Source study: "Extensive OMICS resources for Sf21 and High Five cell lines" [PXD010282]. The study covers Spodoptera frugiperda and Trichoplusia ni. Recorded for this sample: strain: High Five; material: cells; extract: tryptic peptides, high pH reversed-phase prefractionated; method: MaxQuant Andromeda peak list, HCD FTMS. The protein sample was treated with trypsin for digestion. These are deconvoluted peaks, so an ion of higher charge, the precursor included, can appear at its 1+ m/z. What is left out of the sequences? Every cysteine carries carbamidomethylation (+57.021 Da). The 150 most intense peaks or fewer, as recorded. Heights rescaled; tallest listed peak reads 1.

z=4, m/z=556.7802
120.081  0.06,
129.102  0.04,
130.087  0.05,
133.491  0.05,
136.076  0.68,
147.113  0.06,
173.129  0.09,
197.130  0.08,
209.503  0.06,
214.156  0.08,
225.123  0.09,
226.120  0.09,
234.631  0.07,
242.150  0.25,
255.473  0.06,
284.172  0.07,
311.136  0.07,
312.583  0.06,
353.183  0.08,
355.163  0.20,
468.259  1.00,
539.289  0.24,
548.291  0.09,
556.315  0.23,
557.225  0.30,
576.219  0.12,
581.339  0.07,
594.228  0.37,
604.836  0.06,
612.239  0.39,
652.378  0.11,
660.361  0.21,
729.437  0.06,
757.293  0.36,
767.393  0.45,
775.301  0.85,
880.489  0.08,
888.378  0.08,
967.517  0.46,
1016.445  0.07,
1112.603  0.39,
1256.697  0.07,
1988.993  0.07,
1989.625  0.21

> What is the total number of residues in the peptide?
The peptide has 20 residues.

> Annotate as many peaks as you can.
y1 +K = 147.113, y2 +H = 284.172, y4 +PS = 468.259, y4^2+ = 234.631, y5 +L = 581.339, y6 +A = 652.378, y8 +LD = 880.489, y9 +S = 967.517, y10^2+ +Q = 548.291, y11^2+ +L = 604.836, b6 = 612.239, b7 +Y = 775.301, b8 +I = 888.378, b9 +Q = 1016.445, y1-H2O = 129.102, y1-NH3 = 130.087, y4-NH3^2+ = 226.120, y10-H2O^2+ = 539.289, y12-NH3^2+ = 660.361, b6-H2O = 594.228, b7-H2O = 757.293, IQ-CO internal = 214.156, IQ internal = 242.150, immonium Y = 136.076

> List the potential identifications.
HNADSSYIQLQSLDALPSHK
Estimated probability: 99%
Next best: nothing close

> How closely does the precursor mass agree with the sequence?
The m/z calculates to 556.7803, so the error is -0.1 ppm.